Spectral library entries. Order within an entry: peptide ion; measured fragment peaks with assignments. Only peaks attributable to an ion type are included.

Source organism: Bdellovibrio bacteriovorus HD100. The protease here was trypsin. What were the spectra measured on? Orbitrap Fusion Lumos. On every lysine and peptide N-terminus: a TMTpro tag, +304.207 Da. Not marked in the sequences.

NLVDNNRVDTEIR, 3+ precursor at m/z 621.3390
175.119[38] <y1>; 271.176[10] <y2-NH3>; 288.203[100] <y2>; 305.214[3] <cleaved tag>; 371.204[2] <internal-RVD>;
417.244[5] <y3>; 419.257[17] <b1>; 436.238[3] <y7-NH3^2+>; 493.256[3] <y8-NH3^2+>; 504.346[5] <a2>;
518.292[65] <y4>; 532.340[33] <b2>; 550.277[10] <y9-NH3^2+>; 558.790[94] <y9^2+>; 565.815[7] <b7^2+>;
615.347[6] <b8^2+>; 615.663[7] <prec-NH3^3+>; 631.410[14] <b3>; 633.320[16] <y5>; 672.862[35] <b9^2+>;
723.386[11] <b10^2+>; 732.388[17] <y6>; 746.436[32] <b4>; 779.401[8] <b11-NH3^2+>; 787.906[72] <b11^2+>;
985.509[5] <y8-NH3>; 1099.545[7] <y9-NH3>; 1116.576[4] <y9>; 1214.575[14] <y10-NH3>; 1313.649[7] <y11-NH3>;
1426.726[5] <y12-NH3>
ID confidence: near certain